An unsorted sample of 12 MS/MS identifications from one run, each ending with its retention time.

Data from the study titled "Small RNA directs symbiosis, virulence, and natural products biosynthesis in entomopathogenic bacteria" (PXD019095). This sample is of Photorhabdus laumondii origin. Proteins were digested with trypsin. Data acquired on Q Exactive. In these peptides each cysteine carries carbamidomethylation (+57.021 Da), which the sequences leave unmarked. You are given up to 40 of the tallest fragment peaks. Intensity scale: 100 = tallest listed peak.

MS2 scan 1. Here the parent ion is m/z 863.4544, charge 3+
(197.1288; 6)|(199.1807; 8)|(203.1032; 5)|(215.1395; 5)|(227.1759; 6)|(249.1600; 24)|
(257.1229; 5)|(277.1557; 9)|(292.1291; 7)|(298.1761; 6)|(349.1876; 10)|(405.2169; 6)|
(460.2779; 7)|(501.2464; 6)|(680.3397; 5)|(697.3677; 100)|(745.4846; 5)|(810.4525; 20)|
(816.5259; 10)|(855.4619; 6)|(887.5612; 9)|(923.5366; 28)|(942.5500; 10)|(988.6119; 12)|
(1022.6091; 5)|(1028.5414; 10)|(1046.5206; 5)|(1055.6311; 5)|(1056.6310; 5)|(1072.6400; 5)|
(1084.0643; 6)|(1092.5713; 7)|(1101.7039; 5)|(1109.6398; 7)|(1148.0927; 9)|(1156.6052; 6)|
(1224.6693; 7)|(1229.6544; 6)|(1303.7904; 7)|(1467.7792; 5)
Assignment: LYQQAEFQLDKDSVLIPVYYR 99%
Ions assigned:
mz,ion
697.3677,y5
923.5366,y7
249.1600,a2
810.4525,y6
349.1876,y5++
1028.5414,y17++
1148.0927,y19-NH3++
277.1557,b2
199.1807,int(LI-CO)
1224.6693,y10
1092.5713,y18++
1109.6398,y9
292.1291,int(YQ)
501.2464,y3
1084.0643,y18-NH3++
197.1288,int(PV)
405.2169,b3
1156.6052,y19++
227.1759,int(LI)
257.1229,int(QQ)
1022.6091,y8
680.3397,y5-NH3
1467.7792,y12
Eluted at 61.9 min

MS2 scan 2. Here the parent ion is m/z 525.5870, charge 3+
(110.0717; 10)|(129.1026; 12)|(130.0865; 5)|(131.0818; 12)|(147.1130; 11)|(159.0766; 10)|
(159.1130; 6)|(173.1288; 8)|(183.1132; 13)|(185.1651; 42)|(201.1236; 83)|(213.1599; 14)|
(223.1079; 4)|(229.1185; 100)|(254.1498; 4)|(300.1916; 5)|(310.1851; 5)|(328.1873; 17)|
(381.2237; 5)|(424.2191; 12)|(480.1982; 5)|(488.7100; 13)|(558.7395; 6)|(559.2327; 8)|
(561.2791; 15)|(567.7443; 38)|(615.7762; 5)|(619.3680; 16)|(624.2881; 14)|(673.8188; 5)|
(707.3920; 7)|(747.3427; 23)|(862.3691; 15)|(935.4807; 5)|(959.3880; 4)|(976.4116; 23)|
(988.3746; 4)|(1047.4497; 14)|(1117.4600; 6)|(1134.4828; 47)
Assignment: VEVISANDGEHGGYK 99%
Ions assigned:
mz,ion
229.1185,b2
201.1236,a2
1134.4828,y11
185.1651,int(VI-CO)
567.7443,y11++
747.3427,y7
976.4116,y9
328.1873,b3
862.3691,y8
561.2791,y5
213.1599,int(VI)
624.2881,y12++
1047.4497,y10
488.7100,y9++
129.1026,y1-H2O
131.0818,int(SA-CO)
424.2191,y4
147.1130,y1
110.0717,imm(H)
159.0766,int(SA)
559.2327,y11-NH3++
558.7395,y11-H2O++
1117.4600,y11-NH3
300.1916,a3
615.7762,y12-NH3++
130.0865,y1-NH3
673.8188,y13++
480.1982,y9-NH3++
959.3880,y9-NH3
Eluted at 18.8 min

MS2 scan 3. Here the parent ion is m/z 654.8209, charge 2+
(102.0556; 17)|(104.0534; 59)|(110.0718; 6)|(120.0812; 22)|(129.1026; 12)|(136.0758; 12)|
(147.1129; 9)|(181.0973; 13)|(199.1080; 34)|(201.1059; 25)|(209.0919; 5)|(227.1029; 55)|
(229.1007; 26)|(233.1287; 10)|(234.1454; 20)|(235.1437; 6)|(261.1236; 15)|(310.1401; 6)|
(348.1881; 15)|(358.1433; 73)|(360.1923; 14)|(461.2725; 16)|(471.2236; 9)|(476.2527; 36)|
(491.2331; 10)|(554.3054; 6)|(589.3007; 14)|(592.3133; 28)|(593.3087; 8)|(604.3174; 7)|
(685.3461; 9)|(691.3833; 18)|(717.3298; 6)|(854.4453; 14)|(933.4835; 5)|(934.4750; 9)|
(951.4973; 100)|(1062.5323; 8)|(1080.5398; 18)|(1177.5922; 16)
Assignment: MPEPYVMLNSK 99%
Ions assigned:
mz,ion
951.4973,y8
358.1433,b3
104.0534,imm(M)
227.1029,int(PE)
476.2527,y8++
199.1080,int(PE-CO)
592.3133,y5
229.1007,b2
201.1059,a2
234.1454,y2
691.3833,y6
1080.5398,y9
102.0556,imm(E)
461.2725,y4
1177.5922,y10
348.1881,y3
261.1236,int(PY)
360.1923,int(PYV)
854.4453,y7
589.3007,y10++
136.0758,imm(Y)
129.1026,y1-H2O
491.2331,int(PYVM)
233.1287,int(PY-CO)
147.1129,y1
934.4750,y8-NH3
1062.5323,y9-H2O
593.3087,y5 M+1
604.3174,int(PYVML)
717.3298,b6
933.4835,y8-H2O
209.0919,int(PE-H2O)
Eluted at 42.8 min

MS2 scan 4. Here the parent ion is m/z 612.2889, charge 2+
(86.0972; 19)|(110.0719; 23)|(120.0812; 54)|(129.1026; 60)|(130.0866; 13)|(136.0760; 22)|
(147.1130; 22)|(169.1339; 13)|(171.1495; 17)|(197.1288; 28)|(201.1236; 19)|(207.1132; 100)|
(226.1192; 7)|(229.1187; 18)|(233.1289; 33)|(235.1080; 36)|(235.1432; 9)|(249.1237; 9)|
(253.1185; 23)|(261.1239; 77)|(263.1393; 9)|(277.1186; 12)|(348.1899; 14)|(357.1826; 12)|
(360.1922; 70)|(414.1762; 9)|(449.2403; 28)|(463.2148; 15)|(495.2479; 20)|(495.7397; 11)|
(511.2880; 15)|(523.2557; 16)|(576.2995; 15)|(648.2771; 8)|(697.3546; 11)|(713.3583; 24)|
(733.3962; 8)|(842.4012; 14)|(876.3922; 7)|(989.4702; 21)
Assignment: SFFEHLDSNK 99%
Ions assigned:
mz,ion
207.1132,a2
129.1026,y1-H2O
120.0812,imm(F)
235.1080,b2
713.3583,y6
110.0719,imm(H)
147.1130,y1
989.4702,y8
201.1236,int(LD-CO)
86.0972,imm(L/I)
229.1187,int(LD)
576.2995,y5
463.2148,y4
842.4012,y7
348.1899,y3
130.0866,y1-NH3
277.1186,int(FE)
357.1826,y6++
249.1237,int(FE-CO)
414.1762,int(FEH)
648.2771,b5
876.3922,b7
Eluted at 28.1 min

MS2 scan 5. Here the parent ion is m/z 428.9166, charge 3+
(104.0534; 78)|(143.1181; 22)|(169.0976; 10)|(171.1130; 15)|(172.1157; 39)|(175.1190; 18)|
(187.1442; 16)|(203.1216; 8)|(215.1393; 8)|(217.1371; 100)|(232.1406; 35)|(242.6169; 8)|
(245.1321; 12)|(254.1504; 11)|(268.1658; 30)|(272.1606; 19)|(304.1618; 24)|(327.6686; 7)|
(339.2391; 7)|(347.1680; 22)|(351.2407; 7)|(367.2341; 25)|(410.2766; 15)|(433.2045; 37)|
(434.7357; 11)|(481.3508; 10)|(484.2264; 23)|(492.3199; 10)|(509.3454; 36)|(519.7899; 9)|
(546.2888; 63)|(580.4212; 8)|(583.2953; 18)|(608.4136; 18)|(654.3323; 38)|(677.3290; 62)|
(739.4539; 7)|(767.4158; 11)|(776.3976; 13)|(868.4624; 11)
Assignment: KLPAVVMLEER 99%
Ions assigned:
mz,ion
217.1371,int(ML-CO)
104.0534,imm(M)
546.2888,y4
677.3290,y5
433.2045,y3
509.3454,b5
268.1658,int(PAV)
367.2341,int(PAVV)
304.1618,y2
143.1181,int(AV-CO)
608.4136,b6
175.1190,y1
171.1130,int(AV)
410.2766,b4
776.3976,y6
245.1321,int(ML)
169.0976,int(PA)
481.3508,a5
492.3199,b5-NH3
580.4212,a6
339.2391,b3
739.4539,b7
Eluted at 40.9 min

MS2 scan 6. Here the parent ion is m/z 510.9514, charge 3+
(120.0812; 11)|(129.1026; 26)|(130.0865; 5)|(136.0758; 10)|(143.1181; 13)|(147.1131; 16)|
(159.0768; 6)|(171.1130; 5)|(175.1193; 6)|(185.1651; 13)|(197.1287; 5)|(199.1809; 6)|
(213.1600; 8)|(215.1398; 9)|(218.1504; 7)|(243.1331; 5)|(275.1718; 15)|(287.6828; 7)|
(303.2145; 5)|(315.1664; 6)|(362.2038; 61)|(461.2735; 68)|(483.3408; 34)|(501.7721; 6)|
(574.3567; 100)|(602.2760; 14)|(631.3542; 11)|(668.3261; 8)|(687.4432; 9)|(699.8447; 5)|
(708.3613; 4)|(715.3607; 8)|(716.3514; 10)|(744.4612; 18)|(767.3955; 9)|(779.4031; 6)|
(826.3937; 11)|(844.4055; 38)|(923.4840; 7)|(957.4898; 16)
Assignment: LEKETDAGIIVSGAK 99%
Ions assigned:
mz,ion
574.3567,y6
461.2735,y5
362.2038,y4
844.4055,b8
129.1026,y1-H2O
744.4612,y8
957.4898,b9
147.1131,y1
275.1718,y3
143.1181,int(GI-CO)
185.1651,int(IV-CO)
826.3937,b8-H2O
716.3514,b6
687.4432,y7
215.1398,a2
213.1600,int(IV)
287.6828,y6++
218.1504,y2
315.1664,int(VSGA)
130.0865,y1-NH3
243.1331,b2
171.1130,int(GI)
Eluted at 23.7 min

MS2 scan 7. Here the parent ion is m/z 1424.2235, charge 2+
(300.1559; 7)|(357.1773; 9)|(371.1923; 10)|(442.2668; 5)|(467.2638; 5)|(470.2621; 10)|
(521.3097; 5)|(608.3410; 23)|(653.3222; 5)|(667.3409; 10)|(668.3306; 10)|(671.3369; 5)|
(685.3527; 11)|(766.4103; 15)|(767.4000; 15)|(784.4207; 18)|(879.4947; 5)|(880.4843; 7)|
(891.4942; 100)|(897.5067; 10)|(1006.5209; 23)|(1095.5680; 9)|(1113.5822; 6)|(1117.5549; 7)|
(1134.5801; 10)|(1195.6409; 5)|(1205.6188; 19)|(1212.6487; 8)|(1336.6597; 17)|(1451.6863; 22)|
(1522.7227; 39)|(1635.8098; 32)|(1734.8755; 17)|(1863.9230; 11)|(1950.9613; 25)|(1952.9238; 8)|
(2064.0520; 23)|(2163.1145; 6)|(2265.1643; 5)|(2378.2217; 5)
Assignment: IADAVNTVLSEVIADMAQDPSVSNFIK 99%
Ions assigned:
mz,ion
891.4942,y8
1522.7227,y14
1635.8098,y15
1950.9613,y18
2064.0520,y19
608.3410,y5
1006.5209,y9
1451.6863,y13
1205.6188,y11
784.4207,b8
1734.8755,y16
1336.6597,y12
766.4103,b8-H2O
767.4000,b8-NH3
685.3527,b7
1863.9230,y17
1134.5801,y10
470.2621,b5
667.3409,b7-H2O
668.3306,b7-NH3
371.1923,b4
897.5067,b9
357.1773,int(ADAV)
1095.5680,b11-H2O
1212.6487,b12
880.4843,b9-NH3
1117.5549,y10-NH3
300.1559,b3
1113.5822,b11
2163.1145,y20
521.3097,y4
879.4947,b9-H2O
442.2668,a5
Eluted at 86.8 min

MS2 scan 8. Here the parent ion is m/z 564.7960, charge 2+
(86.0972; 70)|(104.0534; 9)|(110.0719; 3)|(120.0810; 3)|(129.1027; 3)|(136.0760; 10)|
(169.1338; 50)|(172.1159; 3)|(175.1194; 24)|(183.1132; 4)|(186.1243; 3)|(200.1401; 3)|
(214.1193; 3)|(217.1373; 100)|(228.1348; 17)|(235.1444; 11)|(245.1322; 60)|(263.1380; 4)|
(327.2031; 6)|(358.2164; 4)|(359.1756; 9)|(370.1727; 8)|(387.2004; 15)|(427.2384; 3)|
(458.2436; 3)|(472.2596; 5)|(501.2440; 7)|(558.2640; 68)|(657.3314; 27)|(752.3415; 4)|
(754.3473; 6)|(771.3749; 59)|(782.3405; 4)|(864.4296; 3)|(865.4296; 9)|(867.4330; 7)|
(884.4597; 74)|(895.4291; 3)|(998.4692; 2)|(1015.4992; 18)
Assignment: IMLNVGNPDR 99%
Ions assigned:
mz,ion
217.1373,a2
884.4597,y8
86.0972,imm(L/I)
558.2640,y5
245.1322,b2
771.3749,y7
657.3314,y6
175.1194,y1
1015.4992,y9
228.1348,int(LN)
387.2004,y3
359.1756,int(MLN)
104.0534,imm(M)
370.1727,y3-NH3
867.4330,y8-NH3
501.2440,y4
327.2031,int(LNV)
754.3473,y7-NH3
472.2596,b4
358.2164,b3
200.1401,int(LN-CO)
186.1243,int(NV-CO)
214.1193,int(NV)
458.2436,int(MLNV)
998.4692,y9-NH3
Eluted at 30.5 min

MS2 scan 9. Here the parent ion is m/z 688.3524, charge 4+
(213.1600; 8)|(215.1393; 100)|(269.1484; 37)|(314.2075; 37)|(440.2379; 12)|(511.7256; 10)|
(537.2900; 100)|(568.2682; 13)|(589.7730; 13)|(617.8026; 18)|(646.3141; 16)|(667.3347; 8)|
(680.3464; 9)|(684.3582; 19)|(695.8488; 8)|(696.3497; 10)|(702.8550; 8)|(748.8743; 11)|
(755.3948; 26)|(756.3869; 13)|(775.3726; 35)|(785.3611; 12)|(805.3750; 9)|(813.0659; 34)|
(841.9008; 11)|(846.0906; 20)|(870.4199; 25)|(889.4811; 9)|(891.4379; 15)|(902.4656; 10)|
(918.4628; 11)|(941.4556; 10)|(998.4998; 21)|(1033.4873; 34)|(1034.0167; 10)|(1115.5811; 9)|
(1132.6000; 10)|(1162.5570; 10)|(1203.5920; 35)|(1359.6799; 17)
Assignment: TLVLGGGHETAFAHGVGIYDAFPHQR 99%
Ions assigned:
mz,ion
215.1393,b2
537.2900,y4
314.2075,b3
269.1484,y4++
1203.5920,y10
775.3726,y22+++
1033.4873,y8
813.0659,y23+++
755.3948,y6
870.4199,y7
998.4998,b20++
846.0906,y24+++
684.3582,y5
1359.6799,y12
756.3869,y6 M+1
440.2379,y3
748.8743,y13++
1162.5570,y22++
1034.0167,b21++
680.3464,y12++
213.1600,int(LV)
667.3347,y5-NH3
Eluted at 47.2 min

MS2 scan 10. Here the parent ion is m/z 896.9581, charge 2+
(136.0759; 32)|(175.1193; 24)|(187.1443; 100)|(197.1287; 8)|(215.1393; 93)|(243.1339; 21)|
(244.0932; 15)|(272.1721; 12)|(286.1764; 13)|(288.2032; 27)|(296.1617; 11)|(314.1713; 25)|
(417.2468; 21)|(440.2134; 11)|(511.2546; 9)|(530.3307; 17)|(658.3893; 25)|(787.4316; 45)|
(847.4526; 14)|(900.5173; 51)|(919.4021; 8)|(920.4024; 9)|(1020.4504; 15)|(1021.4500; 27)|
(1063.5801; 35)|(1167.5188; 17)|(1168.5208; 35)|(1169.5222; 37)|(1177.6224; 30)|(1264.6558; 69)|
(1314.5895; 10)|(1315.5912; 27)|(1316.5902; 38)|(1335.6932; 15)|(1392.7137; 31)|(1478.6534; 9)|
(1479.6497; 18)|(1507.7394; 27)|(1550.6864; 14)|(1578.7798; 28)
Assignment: TLADGASNYLEQLEIR 99%
Ions assigned:
mz,ion
187.1443,a2
215.1393,b2
1264.6558,y10
900.5173,y7
787.4316,y6
1063.5801,y8
136.0759,imm(Y)
1392.7137,y12
1177.6224,y9
1578.7798,y14
288.2032,y2
1507.7394,y13
658.3893,y5
175.1193,y1
243.1339,int(LE)
417.2468,y3
530.3307,y4
1335.6932,y11
244.0932,int(ADG)
286.1764,b3
440.2134,b5-H2O
511.2546,b6-H2O
197.1287,b2-H2O
Eluted at 58.6 min

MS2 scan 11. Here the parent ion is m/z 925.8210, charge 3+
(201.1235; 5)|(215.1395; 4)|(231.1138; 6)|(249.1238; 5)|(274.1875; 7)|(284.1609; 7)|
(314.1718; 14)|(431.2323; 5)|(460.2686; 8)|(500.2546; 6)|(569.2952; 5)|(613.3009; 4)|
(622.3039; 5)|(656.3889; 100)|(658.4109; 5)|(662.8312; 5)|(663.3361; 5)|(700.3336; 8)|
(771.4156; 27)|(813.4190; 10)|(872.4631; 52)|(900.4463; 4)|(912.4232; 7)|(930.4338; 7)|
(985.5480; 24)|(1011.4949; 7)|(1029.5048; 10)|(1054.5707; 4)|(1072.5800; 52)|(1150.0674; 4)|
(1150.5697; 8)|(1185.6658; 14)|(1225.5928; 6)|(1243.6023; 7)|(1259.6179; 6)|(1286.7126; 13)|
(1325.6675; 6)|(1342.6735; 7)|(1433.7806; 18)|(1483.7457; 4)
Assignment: AIEPGTMLSAGNTVFTLSLTDPVWVR 99%
Ions assigned:
mz,ion
656.3889,y5
1072.5800,y9
872.4631,y7
771.4156,y6
985.5480,y8
1433.7806,y12
314.1718,b3
1185.6658,y10
1286.7126,y11
813.4190,b8
700.3336,b7
460.2686,y3
1243.6023,b13
1342.6735,b14
274.1875,y2
500.2546,int(PGTML)
231.1138,int(FT-H2O)
1225.5928,b13-H2O
569.2952,b6
201.1235,int(LS)
249.1238,int(FT)
900.4463,b9
1054.5707,y9-H2O
215.1395,int(TL)
Eluted at 79.4 min

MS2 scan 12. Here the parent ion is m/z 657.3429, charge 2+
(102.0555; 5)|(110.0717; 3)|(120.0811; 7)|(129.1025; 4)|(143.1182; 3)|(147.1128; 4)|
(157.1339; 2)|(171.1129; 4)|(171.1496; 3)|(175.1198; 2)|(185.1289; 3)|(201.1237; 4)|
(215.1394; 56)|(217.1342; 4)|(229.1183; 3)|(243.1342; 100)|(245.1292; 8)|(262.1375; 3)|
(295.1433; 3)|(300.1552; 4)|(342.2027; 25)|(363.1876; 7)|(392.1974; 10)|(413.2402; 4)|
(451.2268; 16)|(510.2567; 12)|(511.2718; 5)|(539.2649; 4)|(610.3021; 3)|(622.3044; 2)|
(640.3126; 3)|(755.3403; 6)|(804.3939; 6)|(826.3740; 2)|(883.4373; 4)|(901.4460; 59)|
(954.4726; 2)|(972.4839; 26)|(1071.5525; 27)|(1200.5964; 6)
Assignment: IEVAPFFFTDK 99%
Ions assigned:
mz,ion
243.1342,b2
901.4460,y7
215.1394,a2
1071.5525,y9
972.4839,y8
342.2027,b3
451.2268,y7++
510.2567,y4
392.1974,int(PFF)
245.1292,int(PF)
363.1876,y3
120.0811,imm(F)
1200.5964,y10
804.3939,y6
755.3403,int(PFFFTD)
102.0555,imm(E)
217.1342,int(PF-CO)
539.2649,int(PFFF)
129.1025,y1-H2O
147.1128,y1
201.1237,int(EV-CO)
171.1129,int(VA)
883.4373,y7-H2O
300.1552,int(EVA)
413.2402,b4
229.1183,int(EV)
262.1375,y2
143.1182,int(VA-CO)
640.3126,int(PFFFT)
295.1433,int(FF)
954.4726,y8-H2O
Eluted at 65.1 min